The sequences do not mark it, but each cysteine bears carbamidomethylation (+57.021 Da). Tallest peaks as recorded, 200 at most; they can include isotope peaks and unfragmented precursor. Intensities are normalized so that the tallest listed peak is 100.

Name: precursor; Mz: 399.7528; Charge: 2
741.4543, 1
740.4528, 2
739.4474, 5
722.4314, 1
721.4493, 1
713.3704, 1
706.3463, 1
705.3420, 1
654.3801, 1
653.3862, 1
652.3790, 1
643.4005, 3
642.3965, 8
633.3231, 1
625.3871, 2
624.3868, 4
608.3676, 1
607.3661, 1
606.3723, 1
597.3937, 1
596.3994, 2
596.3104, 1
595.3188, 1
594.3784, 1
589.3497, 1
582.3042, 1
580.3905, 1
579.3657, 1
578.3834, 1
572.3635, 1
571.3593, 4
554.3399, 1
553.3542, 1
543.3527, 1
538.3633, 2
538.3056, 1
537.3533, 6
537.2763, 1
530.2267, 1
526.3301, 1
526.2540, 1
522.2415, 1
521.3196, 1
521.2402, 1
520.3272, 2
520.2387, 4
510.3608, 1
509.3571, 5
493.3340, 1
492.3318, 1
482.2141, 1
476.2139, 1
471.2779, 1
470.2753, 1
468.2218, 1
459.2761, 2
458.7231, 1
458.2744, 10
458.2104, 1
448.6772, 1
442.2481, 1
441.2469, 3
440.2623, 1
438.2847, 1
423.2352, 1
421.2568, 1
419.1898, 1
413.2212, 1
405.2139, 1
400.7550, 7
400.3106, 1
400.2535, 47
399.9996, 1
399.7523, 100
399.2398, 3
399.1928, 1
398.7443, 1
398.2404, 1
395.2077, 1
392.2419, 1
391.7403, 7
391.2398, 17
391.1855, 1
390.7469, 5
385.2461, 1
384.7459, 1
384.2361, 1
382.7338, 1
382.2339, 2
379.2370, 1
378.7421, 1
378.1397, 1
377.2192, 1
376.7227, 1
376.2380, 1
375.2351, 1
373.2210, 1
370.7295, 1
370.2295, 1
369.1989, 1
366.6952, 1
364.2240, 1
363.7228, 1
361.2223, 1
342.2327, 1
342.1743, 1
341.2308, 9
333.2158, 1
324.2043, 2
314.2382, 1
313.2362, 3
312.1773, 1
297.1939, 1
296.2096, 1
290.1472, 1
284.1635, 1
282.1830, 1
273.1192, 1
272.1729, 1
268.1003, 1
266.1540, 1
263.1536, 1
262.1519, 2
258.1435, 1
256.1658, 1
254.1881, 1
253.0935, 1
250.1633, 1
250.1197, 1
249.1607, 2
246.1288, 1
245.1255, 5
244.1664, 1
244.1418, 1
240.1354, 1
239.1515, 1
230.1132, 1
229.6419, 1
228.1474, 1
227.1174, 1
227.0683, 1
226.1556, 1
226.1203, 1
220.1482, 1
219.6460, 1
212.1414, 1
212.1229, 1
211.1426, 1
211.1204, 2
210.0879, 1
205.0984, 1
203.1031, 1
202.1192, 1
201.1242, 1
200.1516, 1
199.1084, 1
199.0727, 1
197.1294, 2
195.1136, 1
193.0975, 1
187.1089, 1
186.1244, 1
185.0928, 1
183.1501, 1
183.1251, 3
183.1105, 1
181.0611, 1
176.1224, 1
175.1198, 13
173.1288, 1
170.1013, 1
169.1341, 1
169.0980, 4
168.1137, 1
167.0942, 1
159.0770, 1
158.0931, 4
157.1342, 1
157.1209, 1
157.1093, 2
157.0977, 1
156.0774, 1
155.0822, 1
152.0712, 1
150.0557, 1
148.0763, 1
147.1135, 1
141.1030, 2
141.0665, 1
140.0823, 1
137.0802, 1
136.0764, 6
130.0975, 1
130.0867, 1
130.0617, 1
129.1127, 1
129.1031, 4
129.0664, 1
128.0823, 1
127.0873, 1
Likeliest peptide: RIAPVSR
Conf.: 55%
Precursor neutral mass: 797.491 Da
Fragment assignments: 129.1127 = a1, 141.1030 = int AP-CO, 157.1093 = y1-H2O, 158.0931 = y1-NH3, 169.0980 = int AP, 169.1341 = int PV-CO, 170.1013 = int AP 13C, 175.1198 = y1, 176.1224 = y1 13C, 187.1089 = int VS, 197.1294 = int PV, 219.6460 = b4²⁺, 220.1482 = b4²⁺ 13C, 229.6419 = y4²⁺, 244.1418 = y2-H2O, 245.1255 = y2-NH3, 246.1288 = y2-NH3 13C, 262.1519 = y2, 263.1536 = y2 13C, 282.1830 = int IAP, 284.1635 = int PVS, 313.2362 = a3, 314.2382 = a3 13C, 324.2043 = b3-NH3, 341.2308 = b3, 342.2327 = b3 13C, 361.2223 = y3, 390.7469 = precursor-H2O²⁺, 391.2398 = precursor-NH3²⁺, 391.7403 = precursor-NH3²⁺ 13C, 392.2419 = precursor-NH3²⁺ 13C2, 399.7523 = precursor²⁺, 400.2535 = precursor²⁺ 13C, 400.7550 = precursor²⁺ 13C2, 421.2568 = b4-NH3, 438.2847 = b4, 440.2623 = y4-H2O, 441.2469 = y4-NH3, 442.2481 = y4-NH3 13C, 458.2744 = y4, 459.2761 = y4 13C, 509.3571 = a5, 510.3608 = a5 13C, 520.3272 = b5-NH3, 537.3533 = b5, 606.3723 = b6-H2O, 624.3868 = b6, 625.3871 = b6 13C, 642.3965 = y6, 643.4005 = y6 13C

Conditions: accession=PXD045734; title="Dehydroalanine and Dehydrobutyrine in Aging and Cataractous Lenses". The biological material was derived from Homo sapiens. Conditions of this sample: material: lens fiber cells; extract: urea-insoluble fraction; lens region: outer nucleus. Digestion: trypsin. The instrument in this experiment was Q Exactive; ions were fragmented by HCD.